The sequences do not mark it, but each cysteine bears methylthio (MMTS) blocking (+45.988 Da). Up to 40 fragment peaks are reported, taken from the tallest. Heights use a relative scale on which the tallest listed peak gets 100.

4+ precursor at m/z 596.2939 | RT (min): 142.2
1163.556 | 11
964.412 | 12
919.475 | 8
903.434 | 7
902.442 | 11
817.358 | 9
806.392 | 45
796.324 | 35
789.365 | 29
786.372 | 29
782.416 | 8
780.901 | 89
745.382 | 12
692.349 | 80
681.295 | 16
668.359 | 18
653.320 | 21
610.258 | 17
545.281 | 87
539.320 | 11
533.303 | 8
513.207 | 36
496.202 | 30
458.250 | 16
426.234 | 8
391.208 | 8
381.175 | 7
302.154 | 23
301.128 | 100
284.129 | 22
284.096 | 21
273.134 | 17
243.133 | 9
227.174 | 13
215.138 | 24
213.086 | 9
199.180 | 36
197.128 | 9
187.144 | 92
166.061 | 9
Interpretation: YHPDPADPAKELELNFSRPW (confidence 0.99)
Mods: none | Formula: C110H156N28O32 | Calculated mass: 2381.1440 Da | Explained intensity: 60% | Cleavages seen: 11 of 19 | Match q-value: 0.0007 | Source protein: Lysine--tRNA ligase, cytoplasmic (KRS1, P15180) | Location: 376-395 | Observed mass: 2381.146 Da | Peptide ends: one end was not made by the enzyme
Fragment ions:
| m/z | ion |
|---|---|
| 458.250 | y3+ |
| 545.281 | y4+ |
| 692.349 | y5+ |
| 806.392 | y6+ |
| 919.475 | y7+ |
| 301.128 | b2+ |
| 513.207 | b4+ |
| 610.258 | b5+ |
| 681.295 | b6+ |
| 796.324 | b7+ |
| 964.412 | b9+ |
| 789.365 | y6-NH3+ |
| 902.442 | y7-NH3+ |
| 273.134 | a2+ |
| 213.086 | int PD |
| 215.138 | int EL-CO |
| 243.133 | int EL |
| 381.175 | int PDPA |
| 391.208 | int FSR |
| 426.234 | int PAKE |
| 496.202 | int PDPAD |
| 539.320 | int PAKEL |
| 668.359 | int PAKELE |

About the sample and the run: The sample analysed here came from Saccharomyces cerevisiae. The sample: material: whole cell lysate, affinity pulldown eluate; medium: YPD; time: mid-exponential phase. Enzyme used for proteolysis: trypsin. The mass spectrometer was Q Exactive.